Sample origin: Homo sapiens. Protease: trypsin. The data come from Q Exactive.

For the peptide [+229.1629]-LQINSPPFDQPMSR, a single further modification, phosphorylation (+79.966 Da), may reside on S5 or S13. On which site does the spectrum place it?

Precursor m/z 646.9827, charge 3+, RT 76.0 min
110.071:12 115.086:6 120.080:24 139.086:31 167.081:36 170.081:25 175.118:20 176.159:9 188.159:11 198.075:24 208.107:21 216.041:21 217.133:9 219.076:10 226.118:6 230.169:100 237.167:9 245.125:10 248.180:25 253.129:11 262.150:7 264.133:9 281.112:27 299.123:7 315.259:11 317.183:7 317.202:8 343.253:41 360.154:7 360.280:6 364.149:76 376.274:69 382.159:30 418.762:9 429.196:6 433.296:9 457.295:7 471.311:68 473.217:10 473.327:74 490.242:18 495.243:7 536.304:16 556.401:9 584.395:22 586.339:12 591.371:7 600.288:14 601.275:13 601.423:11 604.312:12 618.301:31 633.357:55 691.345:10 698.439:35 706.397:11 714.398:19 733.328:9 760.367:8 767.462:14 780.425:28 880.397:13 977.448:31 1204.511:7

The site turns out to be S5: [+229.1629]-LQINS[+79.9663]PPFDQPMSR. The observation of y4 at 490.242, y5 at 618.301 and y8 at 977.448 is consistent with S5 and inconsistent with S13.

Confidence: 0.99
Ion assignments: 230.169 cleaved tag, 471.311 b2, 343.253 b1, 698.439 b4, 618.301 y5, 977.448 y8, 120.080 imm F, 584.395 b3, 175.118 y1, 490.242 y4, 600.288 y5-H2O, 767.462 b5-H3PO4, 601.275 y5-NH3, 880.397 y7, 315.259 a1, 473.217 y4-NH3, 245.125 y2-NH3, 733.328 y6, 556.401 a3, 262.150 y2, 360.154 PFD internal